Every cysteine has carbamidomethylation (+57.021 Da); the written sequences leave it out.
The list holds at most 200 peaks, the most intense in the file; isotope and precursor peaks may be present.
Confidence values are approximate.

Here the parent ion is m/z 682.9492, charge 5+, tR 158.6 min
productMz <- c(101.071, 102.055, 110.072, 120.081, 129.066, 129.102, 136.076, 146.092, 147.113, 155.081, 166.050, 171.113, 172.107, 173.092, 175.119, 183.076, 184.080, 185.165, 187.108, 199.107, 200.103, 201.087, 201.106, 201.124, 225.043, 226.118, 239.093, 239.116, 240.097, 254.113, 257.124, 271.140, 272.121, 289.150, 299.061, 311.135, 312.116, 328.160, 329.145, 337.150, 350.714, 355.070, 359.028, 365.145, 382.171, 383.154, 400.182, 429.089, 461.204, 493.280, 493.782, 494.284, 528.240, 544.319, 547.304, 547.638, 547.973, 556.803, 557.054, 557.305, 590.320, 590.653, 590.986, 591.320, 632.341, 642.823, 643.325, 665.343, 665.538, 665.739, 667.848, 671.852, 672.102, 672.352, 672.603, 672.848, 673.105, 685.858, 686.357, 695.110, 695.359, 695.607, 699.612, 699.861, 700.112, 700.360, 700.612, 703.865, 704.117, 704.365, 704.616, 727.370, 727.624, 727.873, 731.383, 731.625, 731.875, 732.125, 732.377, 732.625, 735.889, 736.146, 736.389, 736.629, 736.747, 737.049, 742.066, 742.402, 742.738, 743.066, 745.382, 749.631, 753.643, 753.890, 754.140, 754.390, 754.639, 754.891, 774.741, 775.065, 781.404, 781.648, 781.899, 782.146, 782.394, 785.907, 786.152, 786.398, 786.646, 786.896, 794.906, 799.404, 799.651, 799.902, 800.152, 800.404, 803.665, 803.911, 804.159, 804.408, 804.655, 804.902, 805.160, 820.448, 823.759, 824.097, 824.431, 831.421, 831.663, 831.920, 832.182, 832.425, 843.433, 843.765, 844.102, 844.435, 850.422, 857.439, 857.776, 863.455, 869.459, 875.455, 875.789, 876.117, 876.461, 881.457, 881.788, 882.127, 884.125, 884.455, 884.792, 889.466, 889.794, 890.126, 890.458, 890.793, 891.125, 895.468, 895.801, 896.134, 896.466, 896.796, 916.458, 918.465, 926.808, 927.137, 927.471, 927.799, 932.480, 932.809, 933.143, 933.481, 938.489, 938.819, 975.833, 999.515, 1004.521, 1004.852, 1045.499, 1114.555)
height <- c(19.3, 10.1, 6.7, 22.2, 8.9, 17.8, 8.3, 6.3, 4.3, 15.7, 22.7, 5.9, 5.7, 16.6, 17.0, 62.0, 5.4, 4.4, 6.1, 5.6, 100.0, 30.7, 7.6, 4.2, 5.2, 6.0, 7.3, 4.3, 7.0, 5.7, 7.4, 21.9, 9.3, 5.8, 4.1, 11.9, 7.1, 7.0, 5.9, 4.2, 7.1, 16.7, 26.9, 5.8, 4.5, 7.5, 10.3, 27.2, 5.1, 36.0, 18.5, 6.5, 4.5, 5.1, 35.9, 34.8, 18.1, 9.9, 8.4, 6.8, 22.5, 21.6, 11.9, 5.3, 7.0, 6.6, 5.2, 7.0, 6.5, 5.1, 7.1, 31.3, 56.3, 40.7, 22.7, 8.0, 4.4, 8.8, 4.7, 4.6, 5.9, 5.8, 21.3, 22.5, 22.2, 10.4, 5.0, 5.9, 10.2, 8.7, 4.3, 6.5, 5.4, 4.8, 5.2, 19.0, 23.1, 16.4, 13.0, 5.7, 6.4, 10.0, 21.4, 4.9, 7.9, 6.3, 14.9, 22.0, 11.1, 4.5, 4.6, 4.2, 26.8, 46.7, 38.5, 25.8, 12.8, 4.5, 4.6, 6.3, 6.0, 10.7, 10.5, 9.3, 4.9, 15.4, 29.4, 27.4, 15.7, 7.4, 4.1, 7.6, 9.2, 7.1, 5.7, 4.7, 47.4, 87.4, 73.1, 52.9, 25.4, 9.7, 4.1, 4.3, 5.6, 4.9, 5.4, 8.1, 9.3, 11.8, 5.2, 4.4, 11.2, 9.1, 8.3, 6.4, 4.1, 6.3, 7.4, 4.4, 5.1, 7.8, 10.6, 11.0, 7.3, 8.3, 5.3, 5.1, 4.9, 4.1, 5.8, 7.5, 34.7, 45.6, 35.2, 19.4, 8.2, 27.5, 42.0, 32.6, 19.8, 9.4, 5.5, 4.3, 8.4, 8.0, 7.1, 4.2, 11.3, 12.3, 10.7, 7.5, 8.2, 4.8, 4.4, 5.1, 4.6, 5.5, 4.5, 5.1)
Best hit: AQAEAQQPTFDALRDELRGAQEVGERLQQR, probability 90%
Calculated mass: 3409.7087 Da
Mass error: +0.3 ppm
Intensity explained: 28%
Precursor neutral mass: 3409.710 Da
Annotated peaks: y(1) +R (175.119) | y(4) +LQQ (544.319) | y(5)^2 +R (350.714) | y(8)^2 +VGE (493.280) | y(12)^2 (685.858) | y(14)^2 +LR (820.448) | y(14)^3 (547.304) | y(15)^3 +E (590.320) | y(19)^3 (742.066) | y(23)^3 (895.468) | y(26)^3 +AQQ (1004.521) | b(2) +AQ (200.103) | b(3) +A (271.140) | b(4) +E (400.182) | y(7)-NH3 (869.459) | b(2)-NH3 (183.076) | b(3)-NH3 (254.113) | b(4)-H2O (382.171) | b(4)-NH3 (383.154) | a(2) (172.107) | GAQ internal (257.124) | QAE-H2O internal (311.135) | AQQ internal (328.160) | QAE internal (329.145) | PTFD internal (461.204) | immonium Q (101.071) | immonium E (102.055) | immonium F (120.081) | b(2)-NH3 M+1 (184.080) | b(2) M+1 (201.106) | y(8)^2 M+1 (493.782) | y(8)^2 M+2 (494.284) | y(14)^3 M+1 (547.638) | y(14)^3 M+2 (547.973) | y(15)^3 M+1 (590.653) | y(15)^3 M+2 (590.986) | y(15)^3 M+3 (591.320) | y(12)^2 M+1 (686.357) | y(19)^3 M+1 (742.402) | y(19)^3 M+2 (742.738) | y(19)^3 M+3 (743.066) | y(23)^3 M+1 (895.801) | y(23)^3 M+2 (896.134) | y(23)^3 M+3 (896.466) | y(26)^3 M+1 (1004.852)

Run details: Sample organism: Homo sapiens. The sample: material: peripheral blood mononuclear cells; treatment: inflammatory stimulation; extract: nuclear proteins; method: Q Exactive LC-MS/MS. Digested with trypsin. Tandem mass spectra were obtained by HCD.